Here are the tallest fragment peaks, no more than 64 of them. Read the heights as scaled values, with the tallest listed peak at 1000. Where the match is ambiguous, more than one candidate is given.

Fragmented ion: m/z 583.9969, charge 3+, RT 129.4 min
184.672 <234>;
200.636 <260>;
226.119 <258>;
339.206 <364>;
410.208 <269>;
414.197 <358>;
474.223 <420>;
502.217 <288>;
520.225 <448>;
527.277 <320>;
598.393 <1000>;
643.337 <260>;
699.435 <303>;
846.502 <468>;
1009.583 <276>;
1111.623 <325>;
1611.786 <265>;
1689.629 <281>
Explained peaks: y5 at 598.393 | y6 at 699.435 | y7 at 846.502 | y8 at 1009.583 | b5 at 414.197 | b6 at 527.277 | internal-PQ at 226.119
Possible sequences: {"AGADVIITYFTPQLLK": "90%"}
Modifications: none
Elemental formula: C83H132N18O23
Precursor error: -1.4 ppm
Matched intensity: 47%
Bond coverage: 6 of 15
From protein: Delta-aminolevulinic acid dehydratase (Alad, G3HHZ9)
Protein positions: 310-325
Taxon: Cricetulus griseus
Order taken from the database: A1-V5, I7-T8, P12-K16

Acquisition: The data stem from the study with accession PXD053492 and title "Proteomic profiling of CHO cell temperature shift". The analysed material came from Cricetulus griseus. Recorded for this sample: strain: CHO-K1 (monoclonal antibody producing); material: cells; medium: SFM-II; treatment: 37 °C (no shift). Protease used: trypsin. For these measurements the instrument was Orbitrap Eclipse and fragmentation was done by HCD.